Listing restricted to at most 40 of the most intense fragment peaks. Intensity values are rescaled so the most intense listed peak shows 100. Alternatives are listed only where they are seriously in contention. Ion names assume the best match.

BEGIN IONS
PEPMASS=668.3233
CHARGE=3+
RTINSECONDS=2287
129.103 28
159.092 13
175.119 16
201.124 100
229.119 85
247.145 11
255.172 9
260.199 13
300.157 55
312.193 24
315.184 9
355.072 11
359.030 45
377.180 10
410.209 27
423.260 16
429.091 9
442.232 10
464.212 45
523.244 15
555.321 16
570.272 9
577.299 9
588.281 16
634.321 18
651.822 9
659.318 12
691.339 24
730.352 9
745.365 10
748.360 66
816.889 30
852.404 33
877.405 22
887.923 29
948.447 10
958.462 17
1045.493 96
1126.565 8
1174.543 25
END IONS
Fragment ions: {"175.119": "y1 +R", "377.180": "y3 +SD", "464.212": "y4 +S", "577.299": "y5 +L", "634.321": "y6 +G", "691.339": "y7 +G", "748.360": "y8 +G", "877.405": "y9 +E", "948.447": "y10 +A", "1045.493": "y11 +P", "523.244": "y11^2", "1174.543": "y12 +E", "651.822": "y13^2 +K", "816.889": "y16^2 +GSW", "852.404": "y17^2 +A", "887.923": "y18^2 +A", "229.119": "b2 +N[Deamidated]L", "300.157": "b3 +A", "958.462": "b9", "1126.565": "b11 +PA", "730.352": "y8-H2O", "410.209": "b5-H2O", "201.124": "a2", "315.184": "internal-WK", "159.092": "W immonium"}
Candidate: N[Deamidated]LAAGSWKEPAEGGGLSSDR (near certain, 99%)
Modifications: deamidation on N1; Elemental formula: C84H131N25O32; Calculated mass: 2001.9392 Da; Precursor mass error: +4.4 ppm; Bond coverage: 15 of 19; Protein's organism: Homo sapiens

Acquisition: Biological source: Homo sapiens. Spectra were acquired by HCD fragmentation.